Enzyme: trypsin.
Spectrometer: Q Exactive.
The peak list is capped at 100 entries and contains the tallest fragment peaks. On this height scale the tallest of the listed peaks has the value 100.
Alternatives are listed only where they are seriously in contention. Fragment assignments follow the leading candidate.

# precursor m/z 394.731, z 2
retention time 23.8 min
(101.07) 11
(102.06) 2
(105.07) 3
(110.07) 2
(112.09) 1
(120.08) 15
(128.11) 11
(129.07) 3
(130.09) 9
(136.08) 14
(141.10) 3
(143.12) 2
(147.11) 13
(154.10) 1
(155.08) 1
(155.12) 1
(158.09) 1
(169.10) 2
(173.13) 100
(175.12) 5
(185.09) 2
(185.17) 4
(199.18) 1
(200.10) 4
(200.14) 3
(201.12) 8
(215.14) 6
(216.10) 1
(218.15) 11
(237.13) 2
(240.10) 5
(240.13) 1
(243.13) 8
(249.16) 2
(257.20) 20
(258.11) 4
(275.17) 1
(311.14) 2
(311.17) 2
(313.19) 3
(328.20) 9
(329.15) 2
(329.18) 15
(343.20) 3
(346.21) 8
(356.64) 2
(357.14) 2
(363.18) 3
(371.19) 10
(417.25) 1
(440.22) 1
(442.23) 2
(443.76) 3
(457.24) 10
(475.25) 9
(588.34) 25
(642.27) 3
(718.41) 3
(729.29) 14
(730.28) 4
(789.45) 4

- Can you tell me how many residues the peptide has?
  Residue count: 7.

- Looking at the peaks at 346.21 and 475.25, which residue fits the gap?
  That is a gap of 129.04, so it matches glutamate (E) (residue mass 129.04).

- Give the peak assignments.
  * 147.11 = y1 +K
* 218.15 = y2 +A
* 346.21 = y3 +Q
* 475.25 = y4 +E
* 588.34 = y5 +L
* 201.12 = b2 +SI
* 130.09 = y1-17
* 200.14 = y2-18
* 328.20 = y3-18
* 329.18 = y3-17
* 457.24 = y4-18
* 173.13 = a2
* 200.10 = internal QA
* 215.14 = internal LE-28
* 240.10 = internal EQ-18
* 243.13 = internal LE
* 258.11 = internal EQ
* 311.14 = internal EQA-18
* 329.15 = internal EQA
* 371.19 = internal LEQ
* 442.23 = internal LEQA
* 101.07 = imm(Q)
* 102.06 = imm(E)

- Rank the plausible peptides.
  SILEQAK (confidence 0.90)

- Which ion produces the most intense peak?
  m/z 173.13 is identified as a2, representing the first 2 residues (SI), charge 1+, minus CO.

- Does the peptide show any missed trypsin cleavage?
  No missed cleavages.

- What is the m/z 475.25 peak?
  The peak at m/z 475.25 is assigned to y4, which represents the last 4 residues (EQAK), charge 1+.

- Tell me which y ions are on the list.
  y1, y2, y3, y4 and y5.